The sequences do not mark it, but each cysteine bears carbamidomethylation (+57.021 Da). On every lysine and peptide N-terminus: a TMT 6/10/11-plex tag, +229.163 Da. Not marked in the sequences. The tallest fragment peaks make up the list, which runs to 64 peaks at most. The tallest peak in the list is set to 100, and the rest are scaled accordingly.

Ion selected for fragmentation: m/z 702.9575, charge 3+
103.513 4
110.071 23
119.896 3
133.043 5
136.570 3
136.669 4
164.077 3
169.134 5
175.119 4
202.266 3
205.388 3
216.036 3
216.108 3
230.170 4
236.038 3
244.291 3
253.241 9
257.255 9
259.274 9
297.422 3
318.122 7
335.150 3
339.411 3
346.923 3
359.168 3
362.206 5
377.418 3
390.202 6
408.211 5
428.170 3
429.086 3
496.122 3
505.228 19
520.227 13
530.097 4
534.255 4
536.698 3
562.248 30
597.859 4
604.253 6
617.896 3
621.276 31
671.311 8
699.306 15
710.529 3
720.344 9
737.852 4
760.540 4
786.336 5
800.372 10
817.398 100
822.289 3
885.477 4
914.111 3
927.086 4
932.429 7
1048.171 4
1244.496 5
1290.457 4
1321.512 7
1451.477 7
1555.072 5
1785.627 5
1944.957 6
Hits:
#1 CN(deam)GHSNDCDPVTGQCR (high)
Modified residues: deamidation on N2 | Elemental formula: C77[13C]4H128N27[15N]O32S3 | Precursor mass error: -0.4 ppm | Backbone bonds with an ion: 12 of 15 | From protein: Heparan sulfate proteoglycan 2 (Perlecan) (MGAL_10B082162, A0A8B6H9R0) | Residues: 1422-1437 | Protein's organism: Mytilus galloprovincialis | Stretches of unproven order: N6-C8, G13-Q14
Identified fragments:
103.513 4 ?
110.071 23 imm(H)
119.896 3 ?
133.043 5 imm(C(cam))
136.570 3 ?
136.669 4 ?
164.077 3 ?
169.134 5 ?
175.119 4 y1
202.266 3 ?
205.388 3 ?
216.036 3 ?
216.108 3 ?
230.170 4 whole tag
236.038 3 ?
244.291 3 ?
253.241 9 ?
257.255 9 ?
259.274 9 ?
297.422 3 ?
318.122 7 y2-NH3
335.150 3 y2
339.411 3 ?
346.923 3 ?
359.168 3 ?
362.206 5 a1
377.418 3 ?
390.202 6 b1
408.211 5 ?
428.170 3 ?
429.086 3 ?
496.122 3 ?
505.228 19 b2
520.227 13 y4
530.097 4 ?
534.255 4 a3
536.698 3 ?
562.248 30 b3
597.859 4 ?
604.253 6 ?
617.896 3 ?
621.276 31 y5
671.311 8 a4
699.306 15 b4
710.529 3 ?
720.344 9 y6
737.852 4 ?
760.540 4 ?
786.336 5 b5
800.372 10 y7-NH3
817.398 100 y7
822.289 3 ?
885.477 4 ?
914.111 3 ?
927.086 4 ?
932.429 7 y8
1048.171 4 ?
1244.496 5 ?
1290.457 4 b9
1321.512 7 y11
1451.477 7 ?
1555.072 5 ?
1785.627 5 ?
1944.957 6 ?

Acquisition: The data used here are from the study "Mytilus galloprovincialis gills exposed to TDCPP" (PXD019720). The sample was prepared from Mytilus galloprovincialis. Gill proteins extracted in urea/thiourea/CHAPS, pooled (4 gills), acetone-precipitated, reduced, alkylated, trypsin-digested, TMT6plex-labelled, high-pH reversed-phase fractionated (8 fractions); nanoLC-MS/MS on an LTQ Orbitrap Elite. Sample details: run type: fraction series; material: gills; mixed conditions: control, solvent control (acetone) and TDCPP 10 µg/L at 7 and 28 days; extract: high pH reversed-phase peptide fraction; fraction: fraction 1. Digestion: trypsin. Spectrometer: LTQ Orbitrap Elite.